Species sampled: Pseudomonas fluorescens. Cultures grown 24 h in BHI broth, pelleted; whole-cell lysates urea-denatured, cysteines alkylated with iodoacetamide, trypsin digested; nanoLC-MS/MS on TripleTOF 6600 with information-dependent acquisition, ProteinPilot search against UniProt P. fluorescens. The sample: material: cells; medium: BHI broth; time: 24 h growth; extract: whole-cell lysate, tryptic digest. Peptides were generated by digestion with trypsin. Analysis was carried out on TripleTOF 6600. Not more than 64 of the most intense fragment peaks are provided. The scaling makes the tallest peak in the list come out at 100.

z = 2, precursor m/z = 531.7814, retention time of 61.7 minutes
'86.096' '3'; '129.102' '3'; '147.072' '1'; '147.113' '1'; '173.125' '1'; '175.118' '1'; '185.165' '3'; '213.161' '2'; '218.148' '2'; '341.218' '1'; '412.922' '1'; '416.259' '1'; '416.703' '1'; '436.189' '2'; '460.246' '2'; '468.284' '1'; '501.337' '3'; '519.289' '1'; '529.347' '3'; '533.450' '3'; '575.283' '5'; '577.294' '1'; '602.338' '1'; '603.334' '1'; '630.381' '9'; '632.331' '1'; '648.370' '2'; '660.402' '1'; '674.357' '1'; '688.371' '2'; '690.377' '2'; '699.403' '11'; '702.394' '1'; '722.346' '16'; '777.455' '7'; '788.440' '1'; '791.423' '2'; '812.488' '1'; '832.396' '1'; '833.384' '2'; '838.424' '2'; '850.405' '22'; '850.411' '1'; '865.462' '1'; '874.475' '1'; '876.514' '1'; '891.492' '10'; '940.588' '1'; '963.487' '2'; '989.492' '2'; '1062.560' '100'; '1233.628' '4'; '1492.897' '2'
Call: VLQFDVADR [99%]
Calculated mass: 1061.5506 Da
Matched intensity: 63%
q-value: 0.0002
Precursor neutral mass: 1061.548 Da
Ion assignments: 86.096 -> immonium L/I, 175.118 -> y1, 185.165 -> a2, 213.161 -> b2, 341.218 -> b3, 416.703 -> y7-18(2+), 460.246 -> y4, 575.283 -> y5, 702.394 -> b6, 722.346 -> y6, 832.396 -> y7-18, 833.384 -> y7-17, 850.405 -> y7, 963.487 -> y8, 1062.560 -> precursor